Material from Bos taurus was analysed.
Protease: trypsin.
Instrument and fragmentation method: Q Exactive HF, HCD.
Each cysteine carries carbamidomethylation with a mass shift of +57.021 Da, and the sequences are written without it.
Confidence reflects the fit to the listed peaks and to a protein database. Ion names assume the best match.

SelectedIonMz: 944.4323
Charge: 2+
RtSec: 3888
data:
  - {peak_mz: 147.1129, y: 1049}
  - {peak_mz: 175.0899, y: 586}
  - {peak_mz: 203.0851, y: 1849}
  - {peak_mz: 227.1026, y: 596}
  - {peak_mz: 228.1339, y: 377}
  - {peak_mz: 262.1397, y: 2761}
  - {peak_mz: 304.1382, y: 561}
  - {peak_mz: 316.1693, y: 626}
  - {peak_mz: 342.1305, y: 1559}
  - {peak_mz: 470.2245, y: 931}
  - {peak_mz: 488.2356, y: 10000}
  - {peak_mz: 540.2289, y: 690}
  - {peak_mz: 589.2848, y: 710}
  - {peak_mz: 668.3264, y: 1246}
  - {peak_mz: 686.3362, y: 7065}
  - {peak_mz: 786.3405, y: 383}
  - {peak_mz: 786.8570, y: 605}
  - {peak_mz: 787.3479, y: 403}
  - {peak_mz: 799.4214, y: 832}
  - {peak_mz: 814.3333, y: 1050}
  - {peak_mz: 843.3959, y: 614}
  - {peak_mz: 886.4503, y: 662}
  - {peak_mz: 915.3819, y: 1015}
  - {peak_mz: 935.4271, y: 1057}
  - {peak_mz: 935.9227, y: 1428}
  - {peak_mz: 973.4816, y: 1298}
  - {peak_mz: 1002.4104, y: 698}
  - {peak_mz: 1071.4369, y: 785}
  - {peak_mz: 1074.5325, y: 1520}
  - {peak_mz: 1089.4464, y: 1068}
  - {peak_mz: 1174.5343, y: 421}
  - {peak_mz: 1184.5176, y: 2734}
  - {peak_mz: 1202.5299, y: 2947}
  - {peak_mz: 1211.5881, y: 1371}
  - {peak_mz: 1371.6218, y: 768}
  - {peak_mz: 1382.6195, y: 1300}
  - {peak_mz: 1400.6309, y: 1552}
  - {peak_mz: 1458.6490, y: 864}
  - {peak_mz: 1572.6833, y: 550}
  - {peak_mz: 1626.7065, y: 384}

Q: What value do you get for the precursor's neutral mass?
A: The expression (m/z − 1.00728) × 2 evaluates to 1886.850 Da.

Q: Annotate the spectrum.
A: 147.1129 = y1, 175.0899 = a2, 203.0851 = b2, 227.1026 = internal PE, 228.1339 = internal LN, 262.1397 = y2, 316.1693 = b3, 342.1305 = internal PED, 470.2245 = y4-H2O, 488.2356 = y4, 540.2289 = internal PTPED, 589.2848 = y5, 668.3264 = y6-H2O, 686.3362 = y6, 786.3405 = a7, 786.8570 = y14(2+), 799.4214 = y7, 814.3333 = b7, 843.3959 = y15(2+), 886.4503 = y8, 915.3819 = b8, 935.4271 = p-H2O(2+), 935.9227 = p-NH3(2+), 973.4816 = y9, 1002.4104 = b9, 1071.4369 = b10-H2O, 1074.5325 = y10, 1089.4464 = b10, 1174.5343 = a11, 1184.5176 = b11-H2O, 1202.5299 = b11, 1211.5881 = y11, 1371.6218 = y12, 1382.6195 = b13-H2O, 1400.6309 = b13, 1458.6490 = y13, 1572.6833 = y14

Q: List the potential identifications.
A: MALNSCHTSSLPTPEDK
Est. probability: 0.99
Not ruled out: none in contention

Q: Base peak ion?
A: Ion: y4. m/z: 488.2356. Corresponds to the last 4 residues (PEDK), charge 1+.

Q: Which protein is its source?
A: Prolactin (PRL, P01239), residues 83 to 99 (other genes whose proteins hold it: 1).